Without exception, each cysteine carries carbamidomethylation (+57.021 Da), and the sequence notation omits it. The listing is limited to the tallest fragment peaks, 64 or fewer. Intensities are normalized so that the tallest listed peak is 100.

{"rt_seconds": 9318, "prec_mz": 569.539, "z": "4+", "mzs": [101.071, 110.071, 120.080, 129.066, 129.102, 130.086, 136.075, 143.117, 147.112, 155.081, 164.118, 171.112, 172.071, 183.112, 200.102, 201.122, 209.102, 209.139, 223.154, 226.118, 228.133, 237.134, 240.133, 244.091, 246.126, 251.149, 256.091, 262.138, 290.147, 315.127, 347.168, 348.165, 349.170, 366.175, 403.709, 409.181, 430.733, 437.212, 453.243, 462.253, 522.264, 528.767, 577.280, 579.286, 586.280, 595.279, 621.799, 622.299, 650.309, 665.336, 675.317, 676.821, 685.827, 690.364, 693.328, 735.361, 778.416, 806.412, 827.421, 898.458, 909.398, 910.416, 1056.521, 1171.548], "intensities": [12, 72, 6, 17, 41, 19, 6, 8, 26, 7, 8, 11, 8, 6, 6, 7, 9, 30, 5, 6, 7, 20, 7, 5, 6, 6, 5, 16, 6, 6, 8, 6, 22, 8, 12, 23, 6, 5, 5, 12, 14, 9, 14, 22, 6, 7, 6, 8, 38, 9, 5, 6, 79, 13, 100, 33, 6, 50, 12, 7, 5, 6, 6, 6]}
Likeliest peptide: HVGDLGNIVAGADGTAHIDISDK
Chance of being right: 99%
Lower-ranked matches: n/a
PTMs: none
Share of listed intensity explained: 92%
Cleavages seen: 19 of 22
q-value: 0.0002
Neutral mass: 2274.127 Da
Residues the ladder does not order: H1-V2, G3-D4, G14-T15
Marked peaks:
101.071,internal-AG-CO
110.071,Imm-H
129.066,internal-AG
129.102,y1-H2O
130.086,y1-NH3
143.117,internal-LG-CO
147.112,y1
171.112,internal-LG
172.071,internal-GN
183.112,internal-IS-H2O
200.102,internal-AGA
201.122,internal-IS
209.102,internal-AH
209.139,a2
223.154,internal-HI-CO
228.133,internal-NI
237.134,b2
244.091,internal-GAD
251.149,internal-HI
262.138,y2
290.147,b6^2
315.127,internal-AGAD
347.168,b7^2
349.170,y3
366.175,internal-HID
403.709,b8^2
409.181,b4
437.212,internal-AHID
453.243,b9^2
462.253,y4
522.264,b5
528.767,y10^2
577.280,y5
579.286,b6
586.280,y11^2
621.799,y12^2
622.299,y12^2+i
650.309,y13^2
665.336,a7
675.317,b7-H2O
676.821,y14-H2O^2
685.827,y14^2
690.364,y6
693.328,b7
735.361,y15^2
778.416,a8
806.412,b8
827.421,y7
898.458,y8
1056.521,y10
1171.548,y11

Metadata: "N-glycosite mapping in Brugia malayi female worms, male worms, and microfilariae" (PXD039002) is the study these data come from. Species sampled: Brugia malayi. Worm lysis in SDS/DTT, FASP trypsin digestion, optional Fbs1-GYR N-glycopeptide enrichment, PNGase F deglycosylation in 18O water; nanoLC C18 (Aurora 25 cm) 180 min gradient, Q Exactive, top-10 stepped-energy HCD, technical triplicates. Conditions of this sample: material: whole worms; time: adult male; treatment: PNGase F deglycosylation in 18O water; extract: total tryptic peptides (no enrichment). Peptides were generated by digestion with trypsin. Acquisition instrument: Q Exactive.